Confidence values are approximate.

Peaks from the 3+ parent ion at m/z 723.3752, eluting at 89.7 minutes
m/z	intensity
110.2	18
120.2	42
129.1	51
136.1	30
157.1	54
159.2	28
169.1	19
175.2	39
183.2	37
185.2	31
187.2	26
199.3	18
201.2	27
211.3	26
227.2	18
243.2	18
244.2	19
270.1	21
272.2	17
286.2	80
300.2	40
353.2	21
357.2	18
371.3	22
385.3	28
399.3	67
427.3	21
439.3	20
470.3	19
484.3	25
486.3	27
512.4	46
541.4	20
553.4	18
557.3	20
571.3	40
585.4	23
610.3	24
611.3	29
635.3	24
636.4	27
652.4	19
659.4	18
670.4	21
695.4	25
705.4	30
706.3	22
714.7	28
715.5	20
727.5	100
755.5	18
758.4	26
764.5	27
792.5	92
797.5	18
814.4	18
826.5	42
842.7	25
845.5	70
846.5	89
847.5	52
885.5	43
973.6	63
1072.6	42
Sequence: VGELWPGDEIVFVGVTSAHR (confidence 99%)
PTMs: none
Precursor mass error: -1.1 ppm
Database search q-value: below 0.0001
Neutral mass: 2167.104 Da
Peak annotations:
110.2	18	H immonium
120.2	42	F immonium
129.1	51	a(2)
136.1	30	?
157.1	54	b(2)
159.2	28	W immonium
169.1	19	?
175.2	39	y(1)
183.2	37	?
185.2	31	?
187.2	26	?
199.3	18	?
201.2	27	?
211.3	26	?
227.2	18	?
243.2	18	?
244.2	19	?
270.1	21	?
272.2	17	?
286.2	80	b(3)
300.2	40	?
353.2	21	?
357.2	18	?
371.3	22	a(4)
385.3	28	?
399.3	67	b(4)
427.3	21	?
439.3	20	?
470.3	19	y(4)
484.3	25	?
486.3	27	?
512.4	46	?
541.4	20	?
553.4	18	?
557.3	20	a(5)
571.3	40	y(5)
585.4	23	b(5)
610.3	24	?
611.3	29	?
635.3	24	?
636.4	27	?
652.4	19	y(6)-H2O
659.4	18	?
670.4	21	y(6)
695.4	25	?
705.4	30	?
706.3	22	?
714.7	28	?
715.5	20	?
727.5	100	y(7)
755.5	18	?
758.4	26	?
764.5	27	?
792.5	92	y(15)++
797.5	18	?
814.4	18	?
826.5	42	y(8)
842.7	25	?
845.5	70	?
846.5	89	?
847.5	52	?
885.5	43	y(16)++
973.6	63	y(9)
1072.6	42	y(10)

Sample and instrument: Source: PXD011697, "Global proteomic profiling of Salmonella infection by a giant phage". The biological source of the sample is Salmonella phage SPN3US. The sample: material: cells; medium: M9CA medium with glucose. Digestion protease: trypsin. Which instrument? Orbitrap Fusion Lumos. Fragment tolerance: 0.5 m/z.